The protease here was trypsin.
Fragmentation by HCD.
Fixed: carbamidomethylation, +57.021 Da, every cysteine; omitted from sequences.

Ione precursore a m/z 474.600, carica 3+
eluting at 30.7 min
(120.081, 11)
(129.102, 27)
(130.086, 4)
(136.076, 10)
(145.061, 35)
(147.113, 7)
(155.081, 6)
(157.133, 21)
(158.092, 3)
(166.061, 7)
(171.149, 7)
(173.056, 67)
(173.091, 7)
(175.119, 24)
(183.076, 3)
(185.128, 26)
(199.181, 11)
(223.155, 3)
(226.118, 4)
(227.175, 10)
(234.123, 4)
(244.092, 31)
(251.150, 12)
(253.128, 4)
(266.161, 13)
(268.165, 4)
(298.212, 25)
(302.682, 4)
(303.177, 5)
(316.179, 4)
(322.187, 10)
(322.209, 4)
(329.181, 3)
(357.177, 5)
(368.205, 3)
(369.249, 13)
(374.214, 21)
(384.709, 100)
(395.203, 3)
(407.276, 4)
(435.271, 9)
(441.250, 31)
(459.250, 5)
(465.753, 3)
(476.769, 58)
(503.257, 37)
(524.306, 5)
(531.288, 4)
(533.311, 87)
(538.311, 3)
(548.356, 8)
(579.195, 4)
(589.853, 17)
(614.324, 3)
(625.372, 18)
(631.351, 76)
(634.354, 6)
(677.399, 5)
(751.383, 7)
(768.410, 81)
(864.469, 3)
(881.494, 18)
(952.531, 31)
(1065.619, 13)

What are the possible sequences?
  (carb)-EAILAIHKEAQR (99%)

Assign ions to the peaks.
{"145.06": "a1", "157.13": "AI-CO internal", "158.09": "y1-NH3", "173.06": "b1", "175.12": "y1", "185.13": "AI internal", "199.18": "IL-CO internal", "223.16": "IH-CO internal", "227.18": "IL internal", "244.09": "b2", "251.15": "IH internal", "266.16": "HK internal", "298.21": "AIL internal", "303.18": "y2", "316.18": "y5^2", "322.19": "AIH internal", "329.18": "a3", "357.18": "b3", "369.25": "AILA internal", "374.21": "y3", "384.71": "y6^2", "395.20": "HKE internal", "435.27": "LAIH internal", "441.25": "y7^2", "476.77": "y8^2", "503.26": "y4", "524.31": "y9-H2O^2", "533.31": "y9^2", "589.85": "y10^2", "614.32": "y5-NH3", "625.37": "y11^2", "631.35": "y5", "751.38": "y6-NH3", "768.41": "y6", "864.47": "y7-NH3", "881.49": "y7", "952.53": "y8", "1065.62": "y9"}

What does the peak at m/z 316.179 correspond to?
That's y5^2 at m/z 316.179, in other words the last 5 residues (KEAQR), charge 2+.

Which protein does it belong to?
Alpha-actinin-4 (ACTN4, O43707), residues 585 to 596.

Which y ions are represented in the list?
y1, y2, y3, y4, y5, y6, y7, y8, y9, y10 and y11.

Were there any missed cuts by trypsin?
Uncut after K8; total 1.